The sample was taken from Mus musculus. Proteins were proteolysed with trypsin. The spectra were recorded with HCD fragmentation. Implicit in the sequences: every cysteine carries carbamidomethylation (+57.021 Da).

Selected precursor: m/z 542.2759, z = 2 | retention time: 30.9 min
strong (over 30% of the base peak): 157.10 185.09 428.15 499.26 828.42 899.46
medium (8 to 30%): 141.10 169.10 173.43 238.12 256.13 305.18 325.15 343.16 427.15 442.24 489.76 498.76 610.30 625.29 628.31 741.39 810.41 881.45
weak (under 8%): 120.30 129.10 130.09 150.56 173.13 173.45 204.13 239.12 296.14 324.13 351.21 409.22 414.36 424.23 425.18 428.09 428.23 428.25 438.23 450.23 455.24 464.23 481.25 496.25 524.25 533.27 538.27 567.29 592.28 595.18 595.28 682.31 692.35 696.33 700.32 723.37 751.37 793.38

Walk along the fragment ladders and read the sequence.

With a charge of 2+, the precursor at m/z 542.2759 amounts to 1082.537 Da as a neutral molecule.

The y-ion series, read from the C-terminus, with a start of 19.018 (water plus a proton):
y2 204.13: +185.11 = possibly G + K
y3 305.18: +101.05 = T
y4 442.24: +137.06 = H
y5 499.26: +57.02 = G
y6 628.31: +129.05 = E
y7 741.39: +113.08 = L/I
y8 828.42: +87.03 = S
y9 899.46: +71.04 = A
From the last y ion up to MH+: 184.08 = possibly P + S

b ladder, starting at 1.007 for a proton, read from the N-terminus:
b2 185.09: +184.08 = possibly P + S
b3 256.13: +71.04 = A
b4 343.16: +87.03 = S

Putting the steps together: [184.08 Da]ASLEGHT[185.11 Da]. This is not a full sequence. Each L may be isoleucine.

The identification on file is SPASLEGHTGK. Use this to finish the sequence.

SP weighs 184.085, for the gap of 184.08.
GK weighs 185.116, for the gap of 185.11.
Whole peptide: calculated 1082.536 Da, measured 1082.537.

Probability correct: 0.99
Peaks accounted for:
204.13 y2
305.18 y3
442.24 y4
499.26 y5
628.31 y6
741.39 y7
828.42 y8
899.46 y9
450.23 y9++
498.76 y10++
185.09 b2
256.13 b3
343.16 b4
129.10 y1-H2O
130.09 y1-NH3
424.23 y4-H2O
481.25 y5-H2O
610.30 y6-H2O
723.37 y7-H2O
810.41 y8-H2O
881.45 y9-H2O
489.76 y10-H2O++
238.12 b3-H2O
325.15 b4-H2O
438.23 b5-H2O
157.10 a2
533.27 precursor-H2O++
141.10 internal PA-CO
169.10 internal PA
239.12 internal HT
296.14 internal GHT
324.13 internal EGH
425.18 internal EGHT